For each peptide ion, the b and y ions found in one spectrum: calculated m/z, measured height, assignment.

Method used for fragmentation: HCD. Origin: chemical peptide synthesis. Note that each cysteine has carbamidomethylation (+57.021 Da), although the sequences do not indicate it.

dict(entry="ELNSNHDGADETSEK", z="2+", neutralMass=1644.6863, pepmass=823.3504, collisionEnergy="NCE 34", msms=[(147.1128,849,"y1"),(243.1339,350,"b2"),(276.1554,450,"y2"),(357.1768,190,"b3"),(363.1874,899,"y3"),(444.2089,90,"b4"),(464.2351,709,"y4"),(544.7281,350,"y10²⁺"),(558.2518,60,"b5"),(591.7365,60,"b11²⁺"),(593.2777,659,"y5"),(601.7496,230,"y11²⁺"),(642.2604,20,"b12²⁺"),(645.2656,390,"y12²⁺"),(685.7764,50,"b13²⁺"),(695.3107,280,"b6"),(702.2871,949,"y13²⁺"),(708.3046,300,"y6"),(758.8292,360,"y14²⁺"),(779.3417,140,"y7"),(810.3376,350,"b7"),(836.3632,989,"y8"),(867.3591,90,"b8"),(938.3962,160,"b9"),(951.3901,999,"y9"),(1053.4232,370,"b10"),(1088.4491,749,"y10"),(1182.4658,250,"b11"),(1202.4919,250,"y11"),(1283.5134,100,"b12"),(1289.5240,220,"y12"),(1370.5455,80,"b13"),(1403.5670,150,"y13"),(1499.5881,140,"b14")])

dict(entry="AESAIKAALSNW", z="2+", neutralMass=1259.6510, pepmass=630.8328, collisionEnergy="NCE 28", msms=[(201.0870,869,"b2"),(205.0972,999,"y1"),(288.1190,230,"b3"),(319.1401,559,"y2"),(359.1561,320,"b4"),(371.7083,20,"b8²⁺"),(406.1721,230,"y3"),(428.2504,20,"b9²⁺"),(471.7664,20,"b10²⁺"),(472.2402,240,"b5"),(519.2562,100,"y4"),(528.7878,20,"b11²⁺"),(590.2933,40,"y5"),(595.3142,20,"y11²⁺"),(600.3351,70,"b6"),(661.3304,40,"y6"),(671.3723,180,"b7"),(742.4094,410,"b8"),(789.4254,330,"y7"),(855.4935,420,"b9"),(902.5094,210,"y8"),(942.5255,230,"b10"),(973.5466,100,"y9"),(1056.5684,350,"b11"),(1060.5786,440,"y10")])

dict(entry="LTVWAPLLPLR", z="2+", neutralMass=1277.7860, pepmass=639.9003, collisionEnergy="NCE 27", msms=[(215.1390,80,"b2"),(314.2074,40,"b3"),(354.7420,110,"y6²⁺"),(385.2558,110,"y3"),(390.2605,20,"y7²⁺"),(483.3002,20,"y8²⁺"),(498.3398,30,"y4"),(500.2867,70,"b4"),(532.8344,20,"y9²⁺"),(571.3239,100,"b5"),(611.4239,20,"y5"),(708.4767,999,"y6"),(779.5138,410,"y7"),(965.5931,390,"y8"),(1064.6615,80,"y9")])

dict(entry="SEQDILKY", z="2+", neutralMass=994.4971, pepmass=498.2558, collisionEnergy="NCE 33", msms=[(182.0812,959,"y1"),(217.0819,679,"b2"),(310.1761,999,"y2"),(345.1405,90,"b3"),(390.2185,50,"y6²⁺"),(423.2602,420,"y3"),(460.1674,390,"b4"),(536.3442,120,"y4"),(573.2515,160,"b5"),(651.3712,300,"y5"),(686.3356,50,"b6"),(779.4298,450,"y6"),(814.4305,50,"b7")])

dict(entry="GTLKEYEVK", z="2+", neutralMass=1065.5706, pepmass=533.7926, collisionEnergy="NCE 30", msms=[(147.1128,709,"y1"),(159.0764,130,"b2"),(246.1812,999,"y2"),(375.2238,50,"y3"),(398.2160,190,"y6²⁺"),(400.2554,50,"b4"),(411.2056,20,"b7²⁺"),(454.7580,410,"y7²⁺"),(505.2819,130,"y8²⁺"),(529.2980,170,"b5"),(538.2871,260,"y4"),(667.3297,609,"y5"),(692.3614,150,"b6"),(795.4247,629,"y6"),(821.4039,549,"b7"),(908.5088,250,"y7"),(920.4724,210,"b8")])

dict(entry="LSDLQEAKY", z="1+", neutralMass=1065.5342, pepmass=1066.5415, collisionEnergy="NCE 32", msms=[(201.1234,190,"b2"),(310.1761,350,"y2"),(316.1503,999,"b3"),(381.2133,220,"y3"),(429.2344,310,"b4"),(510.2558,300,"y4"),(557.2930,300,"b5"),(638.3144,160,"y5"),(686.3356,360,"b6"),(751.3985,200,"y6"),(757.3727,200,"b7"),(866.4254,40,"y7"),(885.4677,70,"b8"),(953.4575,60,"y8")])